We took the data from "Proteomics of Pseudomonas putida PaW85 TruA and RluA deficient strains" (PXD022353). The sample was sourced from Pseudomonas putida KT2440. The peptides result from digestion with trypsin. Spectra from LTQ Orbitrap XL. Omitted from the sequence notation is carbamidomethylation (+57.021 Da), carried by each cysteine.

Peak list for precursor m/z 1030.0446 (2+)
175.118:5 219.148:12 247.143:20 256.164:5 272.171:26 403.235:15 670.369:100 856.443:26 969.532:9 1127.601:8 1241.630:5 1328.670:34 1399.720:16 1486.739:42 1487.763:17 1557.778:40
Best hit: VFVGVASASNSALWPMGIPR
Assignment confidence: high, 99%
PTMs: none | Molecular formula: C94H147N25O25S | Calculated monoisotopic mass: 2058.0721 Da | Error: +1.3 ppm | Backbone bonds with an ion: 13 of 19 | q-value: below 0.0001 | Protein's organism: Pseudomonas putida | Order not shown by the fragments: V1-F2, V3-G4, S11-A12, P15-I18
Peak annotations: 175.118 -> y1, 219.148 -> a2, 247.143 -> b2, 256.164 -> internal-VGV, 272.171 -> y2, 403.235 -> b4, 670.369 -> y6, 856.443 -> y7, 969.532 -> y8, 1127.601 -> y10, 1241.630 -> y11, 1328.670 -> y12, 1399.720 -> y13, 1486.739 -> y14, 1557.778 -> y15